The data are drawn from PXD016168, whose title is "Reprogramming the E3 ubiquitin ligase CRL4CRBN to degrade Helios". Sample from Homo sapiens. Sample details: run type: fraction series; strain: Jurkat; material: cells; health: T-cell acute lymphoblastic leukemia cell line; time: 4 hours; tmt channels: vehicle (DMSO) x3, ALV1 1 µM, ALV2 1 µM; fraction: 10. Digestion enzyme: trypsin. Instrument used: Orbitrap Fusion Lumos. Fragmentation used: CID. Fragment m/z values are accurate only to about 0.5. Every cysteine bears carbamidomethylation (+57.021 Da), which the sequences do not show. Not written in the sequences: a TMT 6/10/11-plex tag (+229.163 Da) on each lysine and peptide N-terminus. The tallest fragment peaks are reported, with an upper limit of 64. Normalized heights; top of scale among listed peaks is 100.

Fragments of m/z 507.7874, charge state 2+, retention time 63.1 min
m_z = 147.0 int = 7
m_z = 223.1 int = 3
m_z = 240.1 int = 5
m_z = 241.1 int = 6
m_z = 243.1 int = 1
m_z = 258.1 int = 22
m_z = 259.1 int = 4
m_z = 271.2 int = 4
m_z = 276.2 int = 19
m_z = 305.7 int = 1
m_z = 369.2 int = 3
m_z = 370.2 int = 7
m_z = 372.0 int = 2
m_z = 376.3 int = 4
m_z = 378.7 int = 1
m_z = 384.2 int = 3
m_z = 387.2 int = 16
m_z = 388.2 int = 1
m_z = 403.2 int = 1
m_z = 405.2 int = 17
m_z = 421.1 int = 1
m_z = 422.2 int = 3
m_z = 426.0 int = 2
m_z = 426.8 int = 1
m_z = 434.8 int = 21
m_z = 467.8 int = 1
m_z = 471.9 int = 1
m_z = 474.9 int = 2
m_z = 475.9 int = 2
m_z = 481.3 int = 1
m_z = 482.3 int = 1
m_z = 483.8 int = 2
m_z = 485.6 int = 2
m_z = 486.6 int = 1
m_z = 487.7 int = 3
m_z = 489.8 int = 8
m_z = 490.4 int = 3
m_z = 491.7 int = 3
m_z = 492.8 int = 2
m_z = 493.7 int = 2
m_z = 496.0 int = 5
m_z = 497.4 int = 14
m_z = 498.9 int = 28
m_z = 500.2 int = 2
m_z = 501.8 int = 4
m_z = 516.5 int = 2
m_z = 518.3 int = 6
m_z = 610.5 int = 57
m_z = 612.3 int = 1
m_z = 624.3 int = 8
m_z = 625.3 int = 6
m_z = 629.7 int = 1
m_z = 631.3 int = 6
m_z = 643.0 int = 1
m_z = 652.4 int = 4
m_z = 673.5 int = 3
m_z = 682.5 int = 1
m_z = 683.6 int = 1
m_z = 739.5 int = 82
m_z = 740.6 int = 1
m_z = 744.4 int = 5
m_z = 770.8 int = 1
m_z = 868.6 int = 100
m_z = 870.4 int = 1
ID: GPLLEEQ [0.99]
PTMs: only the fixed ones
Calculated monoisotopic mass: 1013.5596 Da
Error: +0.6 ppm
Share of listed intensity explained: 72%
From protein: Protein FAM98B (FAM98B, Q52LJ0)
Specificity: one end was not made by the enzyme
Annotated peaks:
m_z = 147.0 int = 7 ann = y1
m_z = 223.1 int = 3 ann = none
m_z = 240.1 int = 5 ann = none
m_z = 241.1 int = 6 ann = none
m_z = 243.1 int = 1 ann = none
m_z = 258.1 int = 22 ann = y2-18
m_z = 259.1 int = 4 ann = none
m_z = 271.2 int = 4 ann = none
m_z = 276.2 int = 19 ann = y2
m_z = 305.7 int = 1 ann = none
m_z = 369.2 int = 3 ann = none
m_z = 370.2 int = 7 ann = none
m_z = 372.0 int = 2 ann = none
m_z = 376.3 int = 4 ann = none
m_z = 378.7 int = 1 ann = none
m_z = 384.2 int = 3 ann = b2
m_z = 387.2 int = 16 ann = y3-18
m_z = 388.2 int = 1 ann = none
m_z = 403.2 int = 1 ann = none
m_z = 405.2 int = 17 ann = y3
m_z = 421.1 int = 1 ann = none
m_z = 422.2 int = 3 ann = none
m_z = 426.0 int = 2 ann = none
m_z = 426.8 int = 1 ann = none
m_z = 434.8 int = 21 ann = none
m_z = 467.8 int = 1 ann = none
m_z = 471.9 int = 1 ann = none
m_z = 474.9 int = 2 ann = none
m_z = 475.9 int = 2 ann = none
m_z = 481.3 int = 1 ann = none
m_z = 482.3 int = 1 ann = none
m_z = 483.8 int = 2 ann = none
m_z = 485.6 int = 2 ann = none
m_z = 486.6 int = 1 ann = none
m_z = 487.7 int = 3 ann = none
m_z = 489.8 int = 8 ann = none
m_z = 490.4 int = 3 ann = none
m_z = 491.7 int = 3 ann = none
m_z = 492.8 int = 2 ann = none
m_z = 493.7 int = 2 ann = none
m_z = 496.0 int = 5 ann = none
m_z = 497.4 int = 14 ann = b3
m_z = 498.9 int = 28 ann = p-18^2
m_z = 500.2 int = 2 ann = y4-18
m_z = 501.8 int = 4 ann = none
m_z = 516.5 int = 2 ann = none
m_z = 518.3 int = 6 ann = y4
m_z = 610.5 int = 57 ann = b4
m_z = 612.3 int = 1 ann = none
m_z = 624.3 int = 8 ann = none
m_z = 625.3 int = 6 ann = none
m_z = 629.7 int = 1 ann = none
m_z = 631.3 int = 6 ann = y5
m_z = 643.0 int = 1 ann = none
m_z = 652.4 int = 4 ann = none
m_z = 673.5 int = 3 ann = none
m_z = 682.5 int = 1 ann = none
m_z = 683.6 int = 1 ann = none
m_z = 739.5 int = 82 ann = b5
m_z = 740.6 int = 1 ann = b5 iso1
m_z = 744.4 int = 5 ann = none
m_z = 770.8 int = 1 ann = none
m_z = 868.6 int = 100 ann = b6
m_z = 870.4 int = 1 ann = none